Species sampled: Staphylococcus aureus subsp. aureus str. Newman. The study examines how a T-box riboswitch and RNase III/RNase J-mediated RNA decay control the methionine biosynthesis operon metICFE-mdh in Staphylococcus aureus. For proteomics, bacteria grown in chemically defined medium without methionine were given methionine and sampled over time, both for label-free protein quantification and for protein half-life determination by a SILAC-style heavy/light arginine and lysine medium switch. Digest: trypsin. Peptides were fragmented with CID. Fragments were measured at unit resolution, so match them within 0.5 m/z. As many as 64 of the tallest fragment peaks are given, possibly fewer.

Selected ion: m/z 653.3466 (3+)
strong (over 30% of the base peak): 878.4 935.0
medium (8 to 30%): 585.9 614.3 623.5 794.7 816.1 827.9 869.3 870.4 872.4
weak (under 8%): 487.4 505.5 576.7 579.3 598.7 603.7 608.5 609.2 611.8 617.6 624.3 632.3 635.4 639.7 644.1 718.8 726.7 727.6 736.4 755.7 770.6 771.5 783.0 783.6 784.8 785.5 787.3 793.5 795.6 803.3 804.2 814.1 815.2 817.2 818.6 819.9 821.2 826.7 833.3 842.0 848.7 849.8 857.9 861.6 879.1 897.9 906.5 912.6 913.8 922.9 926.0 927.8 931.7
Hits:
  ITLGFK[Label:13C(6)15N(2)]EDQYK[Label:13C(6)15N(2)]ETWLA, 0.99
Chemical formula: C79[13C]12H136N16[15N]4O27 | Mass error: +0.6 ppm | Protein's organism: Staphylococcus aureus | Residues the ladder does not order: I1-T2, G4-D8, Q9-W14
Annotation: b14++ 878.4, b15++ 935.0, y14++ 872.4, y13++ 816.1, b8 912.6